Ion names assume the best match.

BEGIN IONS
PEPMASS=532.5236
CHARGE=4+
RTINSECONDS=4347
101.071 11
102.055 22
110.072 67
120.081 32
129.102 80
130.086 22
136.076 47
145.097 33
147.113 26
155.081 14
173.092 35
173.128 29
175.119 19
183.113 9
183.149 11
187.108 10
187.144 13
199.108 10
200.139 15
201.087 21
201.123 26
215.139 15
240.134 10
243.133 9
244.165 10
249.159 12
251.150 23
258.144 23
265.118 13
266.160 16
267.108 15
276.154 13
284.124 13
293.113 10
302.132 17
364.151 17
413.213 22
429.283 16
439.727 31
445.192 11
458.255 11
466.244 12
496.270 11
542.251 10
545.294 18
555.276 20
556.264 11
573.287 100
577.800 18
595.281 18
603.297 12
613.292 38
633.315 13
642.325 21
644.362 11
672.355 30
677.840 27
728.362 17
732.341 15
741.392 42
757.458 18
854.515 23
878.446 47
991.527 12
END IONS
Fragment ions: 147.113 y1; 276.154 y2; 413.213 y3; 542.251 y4; 613.292 y5; 741.392 y6; 878.446 y7; 439.727 y7 2+; 991.527 y8; 496.270 y8 2+; 577.800 y9 2+; 642.325 y10 2+; 677.840 y11 2+; 728.362 y12 2+; 458.255 b4; 573.287 b5; 672.355 b6; 129.102 y1-H2O; 130.086 y1-NH3; 258.144 y2-H2O; 595.281 y5-H2O; 633.315 y10-H2O 2+; 199.108 b2-NH3; 555.276 b5-H2O; 556.264 b5-NH3; 545.294 a5; 644.362 a6; 145.097 internal TA-CO; 155.081 internal TA-H2O; 173.092 internal TA; 173.128 internal SL-CO; 183.113 internal SL-H2O; 200.139 internal KA; 201.087 internal AE; 201.123 internal SL; 215.139 internal LE-CO; 243.133 internal LE; 251.150 internal IH; 265.118 internal EY-CO; 266.160 internal HK; 267.108 internal EH; 284.124 internal TAE-H2O; 293.113 internal EY; 302.132 internal TAE; 364.151 internal AEY; 445.192 internal SLED; 102.055 imm(E); 110.072 imm(H); 136.076 imm(Y)
Candidate: KSLEDVTAEYIHKAEHEK (near certain)
PTMs: none | Formula: C93H147N25O32 | Bond coverage: 14 of 17 | Protein: Ankycorbin (RAI14, Q9P0K7) | Neutral mass: 2126.065 Da | Residues whose order the peaks leave open: K1-E4

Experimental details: The sample material stems from Homo sapiens. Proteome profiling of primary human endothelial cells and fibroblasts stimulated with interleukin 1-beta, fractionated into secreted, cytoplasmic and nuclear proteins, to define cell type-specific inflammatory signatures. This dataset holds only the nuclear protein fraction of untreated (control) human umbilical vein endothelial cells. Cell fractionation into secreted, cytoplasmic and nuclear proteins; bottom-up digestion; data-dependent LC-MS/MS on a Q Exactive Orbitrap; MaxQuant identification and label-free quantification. The proteins were cleaved with trypsin. Fragmentation method: HCD.